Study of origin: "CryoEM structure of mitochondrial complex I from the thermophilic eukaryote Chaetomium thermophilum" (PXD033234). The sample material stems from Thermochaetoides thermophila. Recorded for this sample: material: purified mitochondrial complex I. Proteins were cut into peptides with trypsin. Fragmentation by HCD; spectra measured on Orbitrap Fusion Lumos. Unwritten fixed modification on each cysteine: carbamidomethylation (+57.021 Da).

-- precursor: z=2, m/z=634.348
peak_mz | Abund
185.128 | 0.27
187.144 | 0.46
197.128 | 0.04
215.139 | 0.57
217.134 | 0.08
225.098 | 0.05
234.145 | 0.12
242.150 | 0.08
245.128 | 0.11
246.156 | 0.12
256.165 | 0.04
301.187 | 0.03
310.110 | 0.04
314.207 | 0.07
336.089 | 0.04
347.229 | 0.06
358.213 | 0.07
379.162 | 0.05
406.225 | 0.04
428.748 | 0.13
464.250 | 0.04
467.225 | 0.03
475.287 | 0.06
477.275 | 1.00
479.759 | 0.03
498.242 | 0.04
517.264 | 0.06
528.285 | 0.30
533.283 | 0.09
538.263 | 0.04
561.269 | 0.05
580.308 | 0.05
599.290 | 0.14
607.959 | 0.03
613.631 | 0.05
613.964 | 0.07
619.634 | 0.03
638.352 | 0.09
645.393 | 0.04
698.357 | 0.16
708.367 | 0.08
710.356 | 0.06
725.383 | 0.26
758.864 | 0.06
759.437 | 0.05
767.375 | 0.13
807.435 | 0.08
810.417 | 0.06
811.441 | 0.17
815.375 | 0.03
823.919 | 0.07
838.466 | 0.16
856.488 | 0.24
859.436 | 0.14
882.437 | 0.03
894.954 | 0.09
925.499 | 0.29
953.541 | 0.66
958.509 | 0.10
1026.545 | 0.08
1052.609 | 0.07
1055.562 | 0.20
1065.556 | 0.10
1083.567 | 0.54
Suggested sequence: ALGTSLSYQISK (99%)
Modifications: none
Theoretical neutral mass: 1266.6820 Da
Share of listed intensity explained: 26%
Backbone bonds with an ion: 9 of 11
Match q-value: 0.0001
Measured neutral mass: 1266.681 Da
Order not shown by the fragments: A1-L2, S11-K12
Interpreted peaks: 185.128 [b2], 234.145 [y2], 242.150 [b3], 347.229 [y3], 379.162 [int(SYQ)], 475.287 [y4], 533.283 [y10-H2O++], 638.352 [y5], 725.383 [y6], 838.466 [y7], 925.499 [y8], 1026.545 [y9], 1065.556 [y10-H2O], 1083.567 [y10]
Likely co-fragmented peptide: TIVPPNSALQVK/2 at m/z 633.87, with 215.139 [b2], 314.207 [b3], 645.393 [y6], 759.437 [y7], 856.488 [y8], 953.541 [y9], 1052.609 [y10]